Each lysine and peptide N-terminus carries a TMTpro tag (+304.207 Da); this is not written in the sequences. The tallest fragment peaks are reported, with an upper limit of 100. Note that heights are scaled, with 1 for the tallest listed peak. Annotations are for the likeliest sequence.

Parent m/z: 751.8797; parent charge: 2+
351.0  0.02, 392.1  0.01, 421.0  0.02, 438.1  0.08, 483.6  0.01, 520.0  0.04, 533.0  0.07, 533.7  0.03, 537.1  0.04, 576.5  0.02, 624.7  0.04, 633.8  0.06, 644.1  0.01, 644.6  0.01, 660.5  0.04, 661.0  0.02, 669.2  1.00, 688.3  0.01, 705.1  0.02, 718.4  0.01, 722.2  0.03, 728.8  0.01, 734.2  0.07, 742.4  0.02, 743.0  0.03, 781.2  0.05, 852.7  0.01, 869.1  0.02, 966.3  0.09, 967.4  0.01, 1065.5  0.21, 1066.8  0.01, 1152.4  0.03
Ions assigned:
351.0  y3 +NAF
438.1  y4 +S
537.1  y5 +V
722.2  y7 +GQ
781.2  b4
966.3  b6 +GQ
1065.5  b7 +V
1152.4  b8 +S
421.0  y4-NH3
967.4  b6 isotope
Candidates, best first:
#1 SQNFGQVSNAF [99%]
Molecular formula: C60[13C]7H100N16[15N]2O21
Theoretical neutral mass: 1501.7486 Da
Error: -2.5 ppm
Share of listed intensity explained: 27%
Bond coverage: 4 of 10
Neutral mass: 1501.745 Da
Order not fixed by the main ion series: S1-F4, G5-Q6, N9-F11

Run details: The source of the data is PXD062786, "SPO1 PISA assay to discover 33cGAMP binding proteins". Organism of origin: Bacillus phage SPO1. Experimental condition: material: phage-infected cell lysate; extract: soluble protein after heat treatment (PISA); multiplexed conditions: buffer control, 3′3′-cGAMP 200 µM, 3′3′-cGG 200 µM; heat gradient 48–58 °C. Protease: trypsin. Acquisition details: instrument Orbitrap Eclipse, fragmentation CID. MS2 resolution: low (0.5 m/z tolerance).